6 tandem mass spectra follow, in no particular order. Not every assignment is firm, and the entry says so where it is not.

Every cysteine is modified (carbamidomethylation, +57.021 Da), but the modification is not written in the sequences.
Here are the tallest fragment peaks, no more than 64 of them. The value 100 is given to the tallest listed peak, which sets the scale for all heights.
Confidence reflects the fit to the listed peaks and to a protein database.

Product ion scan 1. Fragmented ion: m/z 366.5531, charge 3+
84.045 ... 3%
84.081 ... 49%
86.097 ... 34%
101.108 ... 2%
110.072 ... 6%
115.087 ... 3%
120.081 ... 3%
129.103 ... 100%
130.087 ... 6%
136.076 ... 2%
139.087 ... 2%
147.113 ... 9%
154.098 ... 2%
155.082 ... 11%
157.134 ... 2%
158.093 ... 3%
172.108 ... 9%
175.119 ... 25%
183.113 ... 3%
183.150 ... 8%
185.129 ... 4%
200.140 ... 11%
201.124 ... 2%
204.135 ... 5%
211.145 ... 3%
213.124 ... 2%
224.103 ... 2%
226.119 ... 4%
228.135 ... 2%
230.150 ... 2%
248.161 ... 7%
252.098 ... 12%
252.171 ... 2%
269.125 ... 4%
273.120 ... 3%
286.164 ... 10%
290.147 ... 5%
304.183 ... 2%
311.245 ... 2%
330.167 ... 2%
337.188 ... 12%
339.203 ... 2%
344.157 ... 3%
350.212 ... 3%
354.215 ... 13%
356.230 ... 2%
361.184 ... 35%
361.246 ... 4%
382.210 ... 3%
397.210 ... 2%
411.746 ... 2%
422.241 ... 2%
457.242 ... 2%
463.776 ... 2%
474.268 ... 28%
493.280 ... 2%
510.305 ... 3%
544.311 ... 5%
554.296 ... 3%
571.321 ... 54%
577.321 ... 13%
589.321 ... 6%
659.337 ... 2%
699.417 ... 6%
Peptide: [Acetyl]-KNIKPLADR with an M+1 precursor
Conf.: 0.75
Next best: [Acetyl]-KN[Deamidated]IKPLADR 0.15
Deamidation and a 13C precursor both add about 1 Da.
Observed mass: 1096.637 Da (M+1 peak)
Ions assigned (top candidate): immonium K-NH3 at 84.08; immonium L/I at 86.10; immonium K at 101.11; y1-NH3 at 158.09; y1 at 175.12; y2-NH3 at 273.12; y5++ at 286.16; y2 at 290.15; y3-NH3 at 344.16; y6++ at 350.21; internal NIK at 356.23; y3 at 361.18; internal PLAD at 397.21; y4-NH3 at 457.24; y8++ at 463.78; y4 at 474.27; y5-NH3 at 554.30; y5 at 571.32; y6 at 699.42

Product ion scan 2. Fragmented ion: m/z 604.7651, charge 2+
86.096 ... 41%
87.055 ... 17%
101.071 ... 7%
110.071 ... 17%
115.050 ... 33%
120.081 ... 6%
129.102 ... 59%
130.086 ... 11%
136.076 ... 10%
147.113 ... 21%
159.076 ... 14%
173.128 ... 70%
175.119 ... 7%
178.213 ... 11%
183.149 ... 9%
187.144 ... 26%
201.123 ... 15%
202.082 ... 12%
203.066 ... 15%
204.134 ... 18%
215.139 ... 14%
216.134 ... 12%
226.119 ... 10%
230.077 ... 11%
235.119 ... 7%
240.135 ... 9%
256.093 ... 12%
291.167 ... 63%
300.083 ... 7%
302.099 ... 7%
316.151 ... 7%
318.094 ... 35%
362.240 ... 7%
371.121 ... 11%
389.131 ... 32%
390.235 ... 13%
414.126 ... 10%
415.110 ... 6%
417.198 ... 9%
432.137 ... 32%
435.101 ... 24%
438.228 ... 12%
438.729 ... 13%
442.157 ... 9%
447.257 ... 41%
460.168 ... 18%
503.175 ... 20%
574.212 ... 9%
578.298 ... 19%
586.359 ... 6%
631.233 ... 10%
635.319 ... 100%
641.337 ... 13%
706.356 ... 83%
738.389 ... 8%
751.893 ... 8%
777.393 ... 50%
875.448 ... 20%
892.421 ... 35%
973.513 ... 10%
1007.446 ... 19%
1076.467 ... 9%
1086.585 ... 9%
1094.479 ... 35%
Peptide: [Acetyl]-ASDDAAGMGVSGK with an M+1 precursor
Conf.: 0.90
Chemical formula: C47H78N14O21S
Observed mass: 1207.516 Da (M+1 peak)
Ions assigned: y1-H2O at 129.10; y1-NH3 at 130.09; y1 at 147.11; y2 at 204.13; y3 at 291.17; internal SDD-H2O at 300.08; internal DDA at 302.10; internal SDD at 318.09; internal SDDA at 389.13; y4 at 390.24; y5 at 447.26; y6 at 578.30; y7 at 635.32; y8 at 706.36; y9 at 777.39; y10 at 892.42; y11 at 1007.45; y12-H2O at 1076.47; y12 at 1094.48

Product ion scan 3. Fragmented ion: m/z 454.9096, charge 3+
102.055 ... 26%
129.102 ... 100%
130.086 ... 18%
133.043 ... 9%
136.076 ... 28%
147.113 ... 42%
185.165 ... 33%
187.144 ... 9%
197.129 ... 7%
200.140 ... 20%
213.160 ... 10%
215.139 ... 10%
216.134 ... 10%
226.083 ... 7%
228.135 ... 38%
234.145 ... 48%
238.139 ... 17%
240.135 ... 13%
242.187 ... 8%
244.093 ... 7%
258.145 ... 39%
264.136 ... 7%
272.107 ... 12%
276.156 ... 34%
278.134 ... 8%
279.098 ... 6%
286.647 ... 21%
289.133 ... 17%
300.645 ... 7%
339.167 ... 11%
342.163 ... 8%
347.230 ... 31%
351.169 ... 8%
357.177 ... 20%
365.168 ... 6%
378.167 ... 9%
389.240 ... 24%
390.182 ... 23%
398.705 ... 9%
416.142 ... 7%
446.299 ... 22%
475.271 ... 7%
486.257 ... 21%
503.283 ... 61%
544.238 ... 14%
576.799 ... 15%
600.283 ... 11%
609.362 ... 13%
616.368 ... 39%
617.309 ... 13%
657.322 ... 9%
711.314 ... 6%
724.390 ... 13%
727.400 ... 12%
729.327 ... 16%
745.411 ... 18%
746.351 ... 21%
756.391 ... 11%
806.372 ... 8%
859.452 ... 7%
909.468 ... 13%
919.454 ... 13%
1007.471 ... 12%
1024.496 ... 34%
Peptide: CKTLNELNLEK with an M+1 precursor
Conf.: 0.99
Chemical formula: C57H100N16O20S
Observed mass: 1361.707 Da (M+1 peak)
Ions assigned: immonium E at 102.06; y1-H2O at 129.10; y1-NH3 at 130.09; a1 at 133.04; y1 at 147.11; y2-H2O at 258.15; b2-NH3 at 272.11; y2 at 276.16; b2 at 289.13; b5-NH3++ at 300.65; internal LNE-H2O at 339.17; internal LNE at 357.18; b6-NH3++ at 365.17; y3 at 389.24; b3 at 390.18; b5-NH3 at 600.28; y5 at 616.37; b5 at 617.31; y6-H2O at 727.40; b6-NH3 at 729.33; y6 at 745.41; b6 at 746.35

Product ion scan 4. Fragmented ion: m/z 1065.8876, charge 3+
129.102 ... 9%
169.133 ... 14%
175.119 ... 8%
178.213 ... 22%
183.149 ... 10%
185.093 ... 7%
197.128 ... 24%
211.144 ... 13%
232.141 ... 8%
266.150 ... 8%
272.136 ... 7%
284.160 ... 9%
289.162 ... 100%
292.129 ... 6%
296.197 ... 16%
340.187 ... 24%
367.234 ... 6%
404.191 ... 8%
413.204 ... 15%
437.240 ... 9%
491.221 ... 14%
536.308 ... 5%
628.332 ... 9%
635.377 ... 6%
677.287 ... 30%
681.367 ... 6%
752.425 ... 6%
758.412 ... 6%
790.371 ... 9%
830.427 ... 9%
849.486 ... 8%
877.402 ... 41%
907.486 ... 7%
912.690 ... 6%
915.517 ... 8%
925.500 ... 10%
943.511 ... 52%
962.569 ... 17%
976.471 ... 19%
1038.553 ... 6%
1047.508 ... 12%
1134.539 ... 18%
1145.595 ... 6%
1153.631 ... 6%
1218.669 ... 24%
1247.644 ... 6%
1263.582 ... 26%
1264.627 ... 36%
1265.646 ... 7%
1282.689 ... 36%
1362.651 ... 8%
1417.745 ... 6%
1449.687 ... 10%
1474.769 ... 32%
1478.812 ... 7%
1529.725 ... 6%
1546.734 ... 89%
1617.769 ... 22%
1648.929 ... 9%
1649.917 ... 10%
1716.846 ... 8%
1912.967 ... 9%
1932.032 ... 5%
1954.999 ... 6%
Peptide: DKGLDVTTLPLEPVVAPSVESAVSLGESN[Deamidated]NR with an M+1 precursor
Conf.: 0.98
Chemical formula: C137H228N36O51
Observed mass: 3194.641 Da (M+1 peak)
Ions assigned: internal PV-CO at 169.13; y1 at 175.12; internal LP-CO at 183.15; internal PS at 185.09; internal PV at 197.13; internal LP at 211.14; internal PSV-H2O at 266.15; y2-NH3 at 272.14; internal PSV at 284.16; y2 at 289.16; internal PVV at 296.20; internal PLE at 340.19; internal PVVA at 367.23; y3 at 404.19; internal PSVE at 413.20; internal PLEP at 437.24; y4 at 491.22; internal PLEPV at 536.31; b6 at 628.33; internal PLEPVV at 635.38; y6 at 677.29; b13-H2O++ at 681.37; y7 at 790.37; b8 at 830.43; y8 at 877.40; a9 at 915.52; b9-H2O at 925.50; b9 at 943.51; y9 at 976.47; y10 at 1047.51; y11 at 1134.54; y12 at 1263.58; b12 at 1282.69; y13 at 1362.65; y14 at 1449.69; b14 at 1478.81; y15 at 1546.73; y16 at 1617.77; b16 at 1648.93; b16 M+1 at 1649.92; y17 at 1716.85; y19 at 1912.97

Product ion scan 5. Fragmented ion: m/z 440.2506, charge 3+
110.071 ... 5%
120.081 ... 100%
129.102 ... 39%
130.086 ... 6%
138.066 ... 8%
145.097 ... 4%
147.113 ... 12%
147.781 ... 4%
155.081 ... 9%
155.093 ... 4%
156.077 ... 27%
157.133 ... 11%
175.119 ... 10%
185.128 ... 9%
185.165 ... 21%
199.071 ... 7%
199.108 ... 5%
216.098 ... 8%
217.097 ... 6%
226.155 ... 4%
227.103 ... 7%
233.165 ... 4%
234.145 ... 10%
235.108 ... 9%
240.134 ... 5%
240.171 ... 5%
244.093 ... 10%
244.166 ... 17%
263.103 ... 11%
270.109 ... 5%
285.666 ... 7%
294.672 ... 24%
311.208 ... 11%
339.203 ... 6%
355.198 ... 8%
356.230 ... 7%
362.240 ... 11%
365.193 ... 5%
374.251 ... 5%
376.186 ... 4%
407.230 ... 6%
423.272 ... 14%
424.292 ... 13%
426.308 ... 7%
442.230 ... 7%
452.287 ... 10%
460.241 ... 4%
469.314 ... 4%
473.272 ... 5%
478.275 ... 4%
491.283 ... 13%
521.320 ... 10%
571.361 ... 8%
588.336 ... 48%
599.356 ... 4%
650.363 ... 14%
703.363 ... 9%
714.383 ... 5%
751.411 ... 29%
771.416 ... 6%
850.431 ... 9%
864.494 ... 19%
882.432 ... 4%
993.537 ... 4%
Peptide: no peptide assigned
Observed mass: 1317.730 Da

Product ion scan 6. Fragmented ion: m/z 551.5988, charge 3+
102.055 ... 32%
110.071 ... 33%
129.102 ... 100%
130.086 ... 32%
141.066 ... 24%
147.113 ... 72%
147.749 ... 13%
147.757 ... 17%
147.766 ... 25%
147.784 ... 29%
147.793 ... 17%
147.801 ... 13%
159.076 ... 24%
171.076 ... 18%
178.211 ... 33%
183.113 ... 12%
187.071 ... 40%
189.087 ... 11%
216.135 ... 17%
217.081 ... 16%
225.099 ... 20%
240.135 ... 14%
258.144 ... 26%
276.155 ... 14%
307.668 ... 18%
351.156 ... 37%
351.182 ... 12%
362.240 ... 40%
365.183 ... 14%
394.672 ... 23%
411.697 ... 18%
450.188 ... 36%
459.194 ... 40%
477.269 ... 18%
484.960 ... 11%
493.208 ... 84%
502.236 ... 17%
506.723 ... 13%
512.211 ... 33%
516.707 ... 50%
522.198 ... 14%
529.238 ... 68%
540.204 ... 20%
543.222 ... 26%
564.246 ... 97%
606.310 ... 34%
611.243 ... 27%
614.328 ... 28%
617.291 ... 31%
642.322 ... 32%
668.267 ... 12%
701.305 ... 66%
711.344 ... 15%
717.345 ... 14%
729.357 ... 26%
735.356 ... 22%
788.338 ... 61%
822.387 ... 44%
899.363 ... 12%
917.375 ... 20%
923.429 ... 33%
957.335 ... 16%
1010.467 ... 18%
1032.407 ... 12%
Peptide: not identified
Observed mass: 1651.775 Da

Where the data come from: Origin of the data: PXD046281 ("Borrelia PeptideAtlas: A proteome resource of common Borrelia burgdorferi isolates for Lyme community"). Source organism: Borreliella burgdorferi.